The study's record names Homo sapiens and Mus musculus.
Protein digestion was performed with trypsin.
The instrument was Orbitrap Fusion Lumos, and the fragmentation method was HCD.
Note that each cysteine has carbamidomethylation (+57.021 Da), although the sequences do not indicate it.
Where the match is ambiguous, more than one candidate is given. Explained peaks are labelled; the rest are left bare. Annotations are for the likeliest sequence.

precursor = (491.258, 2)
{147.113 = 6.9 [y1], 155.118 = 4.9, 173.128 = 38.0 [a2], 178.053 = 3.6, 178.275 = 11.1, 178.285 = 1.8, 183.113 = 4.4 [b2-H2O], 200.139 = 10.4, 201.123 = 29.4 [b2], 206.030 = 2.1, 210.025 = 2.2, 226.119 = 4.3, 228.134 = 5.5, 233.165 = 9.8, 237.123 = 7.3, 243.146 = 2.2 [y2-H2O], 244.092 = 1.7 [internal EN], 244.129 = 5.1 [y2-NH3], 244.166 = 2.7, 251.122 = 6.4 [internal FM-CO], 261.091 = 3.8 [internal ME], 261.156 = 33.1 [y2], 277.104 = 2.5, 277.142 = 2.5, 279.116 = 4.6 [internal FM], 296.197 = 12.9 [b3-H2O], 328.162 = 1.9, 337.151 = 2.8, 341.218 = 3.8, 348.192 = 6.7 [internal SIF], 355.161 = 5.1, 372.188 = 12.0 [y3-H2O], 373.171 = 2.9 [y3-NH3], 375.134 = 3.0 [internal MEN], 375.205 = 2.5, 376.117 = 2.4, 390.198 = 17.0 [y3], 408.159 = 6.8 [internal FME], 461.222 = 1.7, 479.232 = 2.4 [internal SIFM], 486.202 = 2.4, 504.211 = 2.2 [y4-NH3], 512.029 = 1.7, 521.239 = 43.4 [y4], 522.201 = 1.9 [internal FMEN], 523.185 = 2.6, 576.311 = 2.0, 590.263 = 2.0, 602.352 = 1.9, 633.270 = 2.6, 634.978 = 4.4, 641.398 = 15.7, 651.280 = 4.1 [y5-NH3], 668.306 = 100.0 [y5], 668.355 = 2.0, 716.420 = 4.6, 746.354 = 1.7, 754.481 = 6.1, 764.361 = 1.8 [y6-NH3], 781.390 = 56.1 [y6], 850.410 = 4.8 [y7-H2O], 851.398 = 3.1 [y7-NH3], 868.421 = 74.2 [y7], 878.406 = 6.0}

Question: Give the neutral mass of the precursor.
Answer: With 1.00728 as the proton mass, (m/z − 1.00728) × 2 = 980.501 Da.

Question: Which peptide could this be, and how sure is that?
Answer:
  LSIFMENK (confidence 0.99)

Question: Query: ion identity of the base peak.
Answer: m/z 668.306: y5, the last 5 residues (FMENK), charge 1+.

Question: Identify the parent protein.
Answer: Kinesin-associated protein 3 (KIFAP3, Q92845, Homo sapiens), residues 330 to 337; number of other genes with the same peptide: 1.

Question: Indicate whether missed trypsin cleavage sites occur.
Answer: No missed sites.

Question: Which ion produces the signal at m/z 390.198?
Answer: It is y3 at m/z 390.198: the last 3 residues (ENK), charge 1+.